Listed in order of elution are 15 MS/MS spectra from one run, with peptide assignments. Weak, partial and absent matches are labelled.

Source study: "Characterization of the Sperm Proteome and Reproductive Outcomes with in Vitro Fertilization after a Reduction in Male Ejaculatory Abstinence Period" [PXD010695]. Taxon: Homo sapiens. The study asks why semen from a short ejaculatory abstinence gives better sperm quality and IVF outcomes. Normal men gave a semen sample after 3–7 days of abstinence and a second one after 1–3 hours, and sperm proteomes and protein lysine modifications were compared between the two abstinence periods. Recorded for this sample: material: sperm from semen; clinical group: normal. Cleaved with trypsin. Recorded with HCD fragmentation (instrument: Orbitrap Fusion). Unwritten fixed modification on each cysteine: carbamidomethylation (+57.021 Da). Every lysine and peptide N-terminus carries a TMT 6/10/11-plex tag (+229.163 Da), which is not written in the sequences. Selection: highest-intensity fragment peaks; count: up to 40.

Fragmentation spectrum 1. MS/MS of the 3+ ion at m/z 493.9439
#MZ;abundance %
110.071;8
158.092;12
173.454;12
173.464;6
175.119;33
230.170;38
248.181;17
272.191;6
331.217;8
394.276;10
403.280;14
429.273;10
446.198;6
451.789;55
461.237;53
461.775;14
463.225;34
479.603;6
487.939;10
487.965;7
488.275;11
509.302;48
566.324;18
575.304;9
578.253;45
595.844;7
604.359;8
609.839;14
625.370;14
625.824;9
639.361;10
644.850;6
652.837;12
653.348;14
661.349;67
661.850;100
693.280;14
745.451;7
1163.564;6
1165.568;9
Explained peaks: y1 +R at 175.119; y4 +NSS at 463.225; y5 +D at 578.253; y6 +N(deam) at 693.280; y8^2+ +VK at 575.304; b1 +T at 331.217; b3^2+ +VK at 394.276; b4^2+ +N(deam) at 451.789; b5^2+ +D at 509.302; b6^2+ +N at 566.324; b7^2+ +S at 609.839; y1-NH3 at 158.092; y4-NH3 at 446.198; precursor-H2O^3+ at 487.939; intact tag at 230.170; precursor-H2O^3+ iso1 at 488.275
Matches:
- TVKN(deam)DNSSR | secure
Intensity explained: 46% | Backbone bonds with an ion: 7 of 8

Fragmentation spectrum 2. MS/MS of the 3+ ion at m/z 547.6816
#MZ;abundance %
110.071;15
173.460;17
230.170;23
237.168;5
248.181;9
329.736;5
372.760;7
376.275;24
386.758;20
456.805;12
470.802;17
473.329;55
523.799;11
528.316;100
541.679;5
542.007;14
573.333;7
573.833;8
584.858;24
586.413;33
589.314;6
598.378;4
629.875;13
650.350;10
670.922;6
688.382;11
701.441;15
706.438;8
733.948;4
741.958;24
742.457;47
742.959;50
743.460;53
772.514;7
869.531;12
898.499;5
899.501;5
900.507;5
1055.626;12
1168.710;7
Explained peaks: y1 +K at 376.275; y2 +P at 473.329; y2^2+ at 237.168; y3 +L at 586.413; y4 +D at 701.441; y6 +PA at 869.531; y8^2+ +KN at 670.922; b2^2+ +AK at 329.736; b3 +N at 772.514; b3^2+ at 386.758; b5^2+ +PA at 470.802; b6 +D at 1055.626; b6^2+ at 528.316; b7 +L at 1168.710; b7^2+ at 584.858; precursor-H2O^3+ at 541.679; precursor-NH3^3+ at 542.007; intact tag at 230.170
Matches:
- AKNPADLPK | secure
Intensity explained: 54% | Backbone bonds with an ion: 7 of 8 | Protein: Elongation factor 2 (EEF2, P13639) | Residues: 511-519 | Cleavage: one end was not made by the enzyme

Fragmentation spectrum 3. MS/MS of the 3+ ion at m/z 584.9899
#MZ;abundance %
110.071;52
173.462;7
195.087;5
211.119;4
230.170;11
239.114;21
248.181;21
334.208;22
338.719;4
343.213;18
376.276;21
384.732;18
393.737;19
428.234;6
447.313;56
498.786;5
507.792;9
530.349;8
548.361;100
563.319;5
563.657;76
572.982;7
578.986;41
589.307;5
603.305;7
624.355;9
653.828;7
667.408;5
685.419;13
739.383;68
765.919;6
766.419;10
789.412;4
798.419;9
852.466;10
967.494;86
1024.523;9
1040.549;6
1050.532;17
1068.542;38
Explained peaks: y1 +K at 376.276; y2 +A at 447.313; y3 +T at 548.361; y4 +H at 685.419; y4^2+ at 343.213; y5^2+ +T at 393.737; y7^2+ +ID at 507.792; b2 +Q(-nh3)S at 428.234; b4 +PV at 624.355; b5 +D at 739.383; b6 +I at 852.466; b7 +D at 967.494; b8 +T at 1068.542; b9^2+ +H at 603.305; b10^2+ +T at 653.828; y3-H2O at 530.349; y4-H2O at 667.408; y4-H2O^2+ at 334.208; y5-H2O^2+ at 384.732; y7-H2O^2+ at 498.786; b8-H2O at 1050.532; a8 at 1040.549; precursor-H2O^3+ at 578.986; int TH-CO at 211.119; int TH at 239.114; immonium H at 110.071; intact tag at 230.170
Matches:
- Q(-nh3)SPVDIDTHTAK | favoured

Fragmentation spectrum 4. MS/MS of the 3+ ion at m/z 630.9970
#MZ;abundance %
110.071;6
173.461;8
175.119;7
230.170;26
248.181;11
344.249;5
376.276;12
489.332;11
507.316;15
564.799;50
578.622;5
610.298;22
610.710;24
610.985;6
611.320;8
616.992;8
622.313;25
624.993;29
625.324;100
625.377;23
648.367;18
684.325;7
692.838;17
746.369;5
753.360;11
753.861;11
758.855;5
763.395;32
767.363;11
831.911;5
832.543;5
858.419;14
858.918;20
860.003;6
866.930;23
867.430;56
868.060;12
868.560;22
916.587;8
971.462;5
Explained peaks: y1 +K at 376.276; y2 +M at 507.316; y8^2+ at 564.799; y9^2+ +D at 622.313; y11^2+ +FD at 753.360; b3 +RFD at 648.367; b4 +D at 763.395; b10^2+ at 692.838; b4-NH3 at 746.369; b10-NH3^2+ at 684.325; precursor-H2O^3+ at 624.993; precursor-NH3^3+ at 625.324; intact tag at 230.170; y11^2+ iso1 at 753.861
Matches:
- RFDDAVVQSDMK + a sodium ion in place of a proton (+21.982 Da) (site open) | outside chance

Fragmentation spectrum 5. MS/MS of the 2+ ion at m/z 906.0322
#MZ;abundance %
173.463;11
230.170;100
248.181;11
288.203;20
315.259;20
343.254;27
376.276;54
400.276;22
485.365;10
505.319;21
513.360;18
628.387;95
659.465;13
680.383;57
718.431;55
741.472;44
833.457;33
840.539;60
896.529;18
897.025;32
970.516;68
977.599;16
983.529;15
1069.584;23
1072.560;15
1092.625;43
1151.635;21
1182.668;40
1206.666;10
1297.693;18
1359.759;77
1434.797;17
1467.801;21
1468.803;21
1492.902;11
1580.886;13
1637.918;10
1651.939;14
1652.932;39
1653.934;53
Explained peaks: y1 +K at 376.276; y2 +E at 505.319; y4 +NV at 718.431; y5 +D at 833.457; y6 +H at 970.516; y7 +V at 1069.584; y8 +L at 1182.668; y9 +D at 1297.693; y11 +GI at 1467.801; b1 +I at 343.254; b2 +G at 400.276; b3 +I at 513.360; b4 +D at 628.387; b5 +L at 741.472; b6 +V at 840.539; b7 +H at 977.599; b8 +D at 1092.625; b9 +N at 1206.666; a1 at 315.259; a3 at 485.365; precursor-H2O^2+ at 896.529; intact tag at 230.170; precursor-H2O^2+ iso1 at 897.025; y11 iso1 at 1468.803
Matches:
- IGIDLVHDNVEK at M+1 | secure
Intensity explained: 69% | Backbone bonds with an ion: 11 of 11 | Protein: Tektin-5 (TEKT5, Q96M29) | Residues: 201-212

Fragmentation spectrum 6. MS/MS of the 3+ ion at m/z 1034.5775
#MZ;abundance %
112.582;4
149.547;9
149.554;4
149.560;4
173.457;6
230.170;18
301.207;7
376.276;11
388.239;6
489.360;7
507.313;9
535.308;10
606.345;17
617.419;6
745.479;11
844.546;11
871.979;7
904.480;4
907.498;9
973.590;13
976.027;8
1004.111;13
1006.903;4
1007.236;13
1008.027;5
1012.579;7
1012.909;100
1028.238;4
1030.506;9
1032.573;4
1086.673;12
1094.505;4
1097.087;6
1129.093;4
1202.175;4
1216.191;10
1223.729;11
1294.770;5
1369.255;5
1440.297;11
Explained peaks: y1 +K at 376.276; y2 +L at 489.360; y3 +Q at 617.419; y4 +Q at 745.479; y5 +V at 844.546; y6 +E at 973.590; y7 +L at 1086.673; y8 +H at 1223.729; y9 +A at 1294.770; y13^2+ at 1004.111; b1 +A at 301.207; b2 +S at 388.239; b3 +F at 535.308; b4 +A at 606.345; b8 at 1094.505; b14^2+ at 1008.027; b16^2+ +LE at 1129.093; b8-CH4SO at 1030.506; a3 at 507.313; precursor-CH4SO^3+ at 1012.909; precursor-H2O^3+ at 1028.238; intact tag at 230.170
Matches:
- ASFAPM(ox)EDKLNQAHLEVQQLK at M+1 | secure
Intensity explained: 71% | Backbone bonds with an ion: 14 of 20 | Protein: Outer dense fiber protein 2 (ODF2, Q5BJF6) | Residues: 513-533

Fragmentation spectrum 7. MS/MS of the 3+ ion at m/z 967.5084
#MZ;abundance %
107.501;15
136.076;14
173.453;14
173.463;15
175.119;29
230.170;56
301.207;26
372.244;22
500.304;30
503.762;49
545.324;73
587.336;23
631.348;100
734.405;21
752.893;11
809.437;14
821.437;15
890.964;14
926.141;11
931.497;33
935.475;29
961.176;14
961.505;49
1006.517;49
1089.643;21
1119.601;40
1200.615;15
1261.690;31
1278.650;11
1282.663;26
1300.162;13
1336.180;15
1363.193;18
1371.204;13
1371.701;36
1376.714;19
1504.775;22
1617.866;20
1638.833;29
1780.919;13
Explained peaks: y1 +R at 175.119; y7 at 1089.643; y7^2+ at 545.324; y9 +GD at 1261.690; y9^2+ at 631.348; y10 +D at 1376.714; y11 +Q at 1504.775; y11^2+ at 752.893; y12 +L at 1617.866; y12^2+ at 809.437; y13 +Y at 1780.919; y13^2+ at 890.964; y19^2+ at 1200.615; y21^2+ +AQ at 1300.162; b1 +A at 301.207; b2 +A at 372.244; b3 +Q at 500.304; b4 +S at 587.336; b5 +F at 734.405; b6 +S at 821.437; b7 +N at 935.475; b8 +A at 1006.517; b9 +L at 1119.601; b10 +Y at 1282.663; b13 +LQD at 1638.833; precursor-H2O^3+ at 961.176; precursor-NH3^3+ at 961.505; immonium Y at 136.076; intact tag at 230.170
Matches:
- AAQSFSNALYLQDGDKNCLVAR at M+1 | secure
Intensity explained: 79% | Backbone bonds with an ion: 15 of 21 | Protein: Outer dynein arm-docking complex subunit 4 (ODAD4, Q96NG3) | Residues: 32-53

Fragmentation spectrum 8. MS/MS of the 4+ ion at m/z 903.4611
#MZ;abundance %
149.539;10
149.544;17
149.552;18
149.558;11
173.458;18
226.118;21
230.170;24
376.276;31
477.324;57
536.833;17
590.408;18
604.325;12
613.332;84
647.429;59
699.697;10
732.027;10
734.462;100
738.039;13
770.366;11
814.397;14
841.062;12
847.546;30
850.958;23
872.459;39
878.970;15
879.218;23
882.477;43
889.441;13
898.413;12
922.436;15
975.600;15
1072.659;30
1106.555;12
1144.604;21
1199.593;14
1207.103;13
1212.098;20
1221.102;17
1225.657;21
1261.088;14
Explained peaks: y1 +K at 376.276; y2 +T at 477.324; y3 +L at 590.408; y4 +G at 647.429; y5 +S at 734.462; y6 +L at 847.546; y8 +GA at 975.600; y9 +P at 1072.659; y9^2+ at 536.833; y19^2+ at 1144.604; b16^3+ at 732.027; b17^3+ +D at 770.366; b9-H3PO4 at 1225.657; b9-H3PO4^2+ at 613.332; b19-H3PO4^2+ at 1221.102; b19-H2O^2+ at 1261.088; precursor-H3PO4^4+ at 878.970; int PGA at 226.118; intact tag at 230.170; precursor-H3PO4^4+ iso1 at 879.218
Matches:
- LCERPLASS(ph)PPRLYEDDETPGALSGLTK | favoured
- LCERPLAS(ph)SPPRLYEDDETPGALSGLTK | outside chance
The fragments leave the site open.
Protein: A-kinase anchor protein 3 (AKAP3, O75969) | Residues: 628-655

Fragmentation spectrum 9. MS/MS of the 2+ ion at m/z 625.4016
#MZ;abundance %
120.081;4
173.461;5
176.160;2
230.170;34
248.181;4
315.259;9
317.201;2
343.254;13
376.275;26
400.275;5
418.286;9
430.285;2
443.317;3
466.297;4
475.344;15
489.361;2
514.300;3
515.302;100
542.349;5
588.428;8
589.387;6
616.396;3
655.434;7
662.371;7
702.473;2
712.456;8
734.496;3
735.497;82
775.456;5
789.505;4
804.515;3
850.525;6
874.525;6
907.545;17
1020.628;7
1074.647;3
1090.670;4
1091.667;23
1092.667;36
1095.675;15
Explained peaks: y1 +K at 376.275; y2 +V at 475.344; y3 +I at 588.428; y4 +F at 735.497; y5 +N(deam) at 850.525; y6 +G at 907.545; b1 +I at 343.254; b2 +G at 400.275; b3 +N(deam) at 515.302; b4 +F at 662.371; b5 +I at 775.456; b6 +V at 874.525; a1 at 315.259; precursor-H2O^2+ at 616.396; immonium F at 120.081; intact tag at 230.170
Matches:
- IGN(deam)FIVK | secure
Intensity explained: 68% | Backbone bonds with an ion: 6 of 6 | Protein: Sorbitol dehydrogenase (SORD, Q00796) | Residues: 57-63

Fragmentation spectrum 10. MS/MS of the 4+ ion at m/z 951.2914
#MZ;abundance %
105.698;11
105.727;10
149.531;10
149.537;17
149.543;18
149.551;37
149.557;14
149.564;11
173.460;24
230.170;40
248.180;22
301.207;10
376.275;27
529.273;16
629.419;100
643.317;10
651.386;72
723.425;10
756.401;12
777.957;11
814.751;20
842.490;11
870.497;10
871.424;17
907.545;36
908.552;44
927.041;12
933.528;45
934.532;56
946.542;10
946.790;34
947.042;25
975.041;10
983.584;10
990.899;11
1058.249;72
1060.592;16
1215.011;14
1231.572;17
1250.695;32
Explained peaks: y1 +K at 376.275; y4 +GPV at 629.419; y9^2+ at 723.425; y13^2+ at 975.041; y19^2+ at 1250.695; b1 +A at 301.207; b8^2+ at 651.386; b11^2+ +GPV at 777.957; b13^2+ +QG at 870.497; b14^2+ +I at 927.041; b15^2+ +I at 983.584; b21^3+ at 990.899; b23^3+ +SN(deam) at 1058.249; precursor-H2O^4+ at 946.542; precursor-NH3^4+ at 946.790; intact tag at 230.170; precursor-NH3^4+ iso1 at 947.042
Matches:
- AVCVLKGDGPVQGIINFEQKESN(deam)GPVK at M+1 | probable
Intensity explained: 50% | Backbone bonds with an ion: 10 of 26 | Protein: Superoxide dismutase [Cu-Zn] (SOD1, P00441) | Residues: 5-31

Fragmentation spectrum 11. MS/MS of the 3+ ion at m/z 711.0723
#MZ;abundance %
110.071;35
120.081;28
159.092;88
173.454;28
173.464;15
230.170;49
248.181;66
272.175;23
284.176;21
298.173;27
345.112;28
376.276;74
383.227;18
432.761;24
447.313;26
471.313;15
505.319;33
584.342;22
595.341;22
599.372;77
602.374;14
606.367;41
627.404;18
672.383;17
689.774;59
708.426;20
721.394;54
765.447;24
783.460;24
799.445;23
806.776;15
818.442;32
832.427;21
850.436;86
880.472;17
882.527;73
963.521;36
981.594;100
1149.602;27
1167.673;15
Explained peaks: y1 +K at 376.276; y2 +E at 505.319; y3 +T at 606.367; y4 +D at 721.394; y5 +E at 850.436; y6 +I at 963.521; y7 +W at 1149.602; b2 +QL at 471.313; b3 +Q at 599.372; b5 +PS at 783.460; b6 +V at 882.527; b7 +V at 981.594; b8 +W at 1167.673; y5-H2O at 832.427; b5-H2O at 765.447; int PSVV at 383.227; immonium W at 159.092; intact tag at 230.170
Matches:
- QLQPSVVWIEDTEK at M+1 | probable
Intensity explained: 60% | Backbone bonds with an ion: 11 of 13 | Protein: Dynein regulatory complex protein 11 (IQCA1, Q86XH1) | Residues: 627-640

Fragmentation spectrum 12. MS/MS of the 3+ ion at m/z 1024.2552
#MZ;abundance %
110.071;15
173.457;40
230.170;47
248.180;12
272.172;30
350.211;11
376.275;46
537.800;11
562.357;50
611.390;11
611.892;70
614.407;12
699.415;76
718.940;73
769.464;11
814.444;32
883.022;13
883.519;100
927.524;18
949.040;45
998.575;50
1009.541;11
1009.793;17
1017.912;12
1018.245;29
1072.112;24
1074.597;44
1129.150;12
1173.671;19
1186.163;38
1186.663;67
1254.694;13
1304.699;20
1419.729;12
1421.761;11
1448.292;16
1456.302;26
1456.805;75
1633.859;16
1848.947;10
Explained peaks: y1 +K at 376.275; y2 +W at 562.357; y3 +H at 699.415; y3^2+ at 350.211; y4 +D at 814.444; y5 +L at 927.524; y6 +F at 1074.597; y6^2+ at 537.800; y7 +V at 1173.671; y8 +M at 1304.699; y9 +D at 1419.729; y11 +TL at 1633.859; b4^2+ at 611.892; b6^2+ +VD at 718.940; b7^2+ +T at 769.464; b9^2+ +LD at 883.519; b10^2+ +M at 949.040; b11^2+ +V at 998.575; b12^2+ +F at 1072.112; b14^2+ +LD at 1186.163; b15^2+ +H at 1254.694; precursor-H2O^3+ at 1017.912; precursor-NH3^3+ at 1018.245; immonium H at 110.071; intact tag at 230.170; b14^2+ iso1 at 1186.663
Matches:
- KKYDVDTLDMVFLDHWK at M+1 | probable
Intensity explained: 76% | Backbone bonds with an ion: 12 of 16 | Protein: Catechol O-methyltransferase (COMT, P21964) | Residues: 178-194

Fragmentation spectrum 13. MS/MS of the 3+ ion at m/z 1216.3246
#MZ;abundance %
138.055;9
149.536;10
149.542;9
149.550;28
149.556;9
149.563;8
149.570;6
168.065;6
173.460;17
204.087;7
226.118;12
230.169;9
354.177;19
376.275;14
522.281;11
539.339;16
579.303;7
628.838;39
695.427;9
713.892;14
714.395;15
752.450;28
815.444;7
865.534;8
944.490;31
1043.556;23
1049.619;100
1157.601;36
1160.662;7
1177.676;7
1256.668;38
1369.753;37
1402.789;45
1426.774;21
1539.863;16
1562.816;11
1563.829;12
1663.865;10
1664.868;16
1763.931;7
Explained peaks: y1 +K at 376.275; y2 +Y at 539.339; y4 +GV at 695.427; y5 +G at 752.450; y6 +L at 865.534; y8 +PS at 1049.619; y9 +Q at 1177.676; y11 +PQ at 1402.789; y12 +C at 1562.816; y13 +T at 1663.865; b6 at 815.444; b7 +E at 944.490; b8 +V at 1043.556; b9 +N at 1157.601; b10 +V at 1256.668; b11 +I at 1369.753; b12 +G at 1426.774; b13 +I at 1539.863; y9-NH3 at 1160.662; int PQ at 226.118; int PQQ at 354.177; intact tag at 230.169; y12 iso1 at 1563.829; y13 iso1 at 1664.868
Matches:
- LAQEGSEVNVIGIGTSVVTCPQQPSLGGVYK at M+1 | secure
Intensity explained: 72% | Backbone bonds with an ion: 18 of 30 | Protein: Nicotinate phosphoribosyltransferase (NAPRT, Q6XQN6) | Residues: 366-396

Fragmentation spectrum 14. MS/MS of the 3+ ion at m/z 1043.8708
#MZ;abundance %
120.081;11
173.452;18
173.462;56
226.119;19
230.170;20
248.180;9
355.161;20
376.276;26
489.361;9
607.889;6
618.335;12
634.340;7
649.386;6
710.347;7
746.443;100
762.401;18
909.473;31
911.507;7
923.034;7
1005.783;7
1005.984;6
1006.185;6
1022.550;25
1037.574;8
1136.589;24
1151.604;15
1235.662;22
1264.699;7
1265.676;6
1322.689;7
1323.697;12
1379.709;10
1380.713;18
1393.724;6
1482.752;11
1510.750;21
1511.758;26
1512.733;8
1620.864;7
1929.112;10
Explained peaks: y1 +K at 376.276; y2 +L at 489.361; y3 +C at 649.386; y4 +P at 746.443; y6 +QY at 1037.574; y7 +N at 1151.604; y8 +L at 1264.699; y9 +E at 1393.724; b3 +FQE at 634.340; b4 +Q at 762.401; b5 +F at 909.473; b6 +L at 1022.550; b7 +N at 1136.589; b8 +V at 1235.662; b9 +S at 1322.689; b10 +G at 1379.709; b11 +M at 1510.750; a11 at 1482.752; int PQ at 226.119; int PQE at 355.161; int PQELNQ at 710.347; immonium F at 120.081; intact tag at 230.170; b9 iso1 at 1323.697; b10 iso1 at 1380.713; b11 iso1 at 1511.758
Matches:
- FQEQFLNVSGMPQELNQYPCLK at M+1 | secure
Intensity explained: 75% | Backbone bonds with an ion: 17 of 21 | Protein: Ral GTPase-activating protein subunit beta (RALGAPB, Q86X10) | Residues: 308-329

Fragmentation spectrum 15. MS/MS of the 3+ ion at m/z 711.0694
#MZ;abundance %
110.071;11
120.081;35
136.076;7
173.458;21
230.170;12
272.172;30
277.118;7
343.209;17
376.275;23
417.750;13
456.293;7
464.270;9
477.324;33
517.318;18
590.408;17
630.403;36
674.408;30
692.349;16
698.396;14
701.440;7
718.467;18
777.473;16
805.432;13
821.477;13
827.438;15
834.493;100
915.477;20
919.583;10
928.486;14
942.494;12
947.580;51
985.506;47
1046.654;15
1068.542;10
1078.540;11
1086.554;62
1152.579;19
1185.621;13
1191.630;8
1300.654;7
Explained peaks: y1 +K at 376.275; y2 +T at 477.324; y3 +I at 590.408; y4 +Q at 718.467; b2 +YA at 464.270; b4 +PI at 674.408; b5 +F at 821.477; b8 +ESD at 1152.579; y4-NH3 at 701.440; immonium F at 120.081; immonium Y at 136.076; intact tag at 230.170
Matches:
- YAPIFESDFIQITK at M+1 | secure
Intensity explained: 27% | Backbone bonds with an ion: 8 of 13 | Protein: Golgi-associated RAB2 interactor protein 4 (GARIN4, Q8IYT1) | Residues: 42-55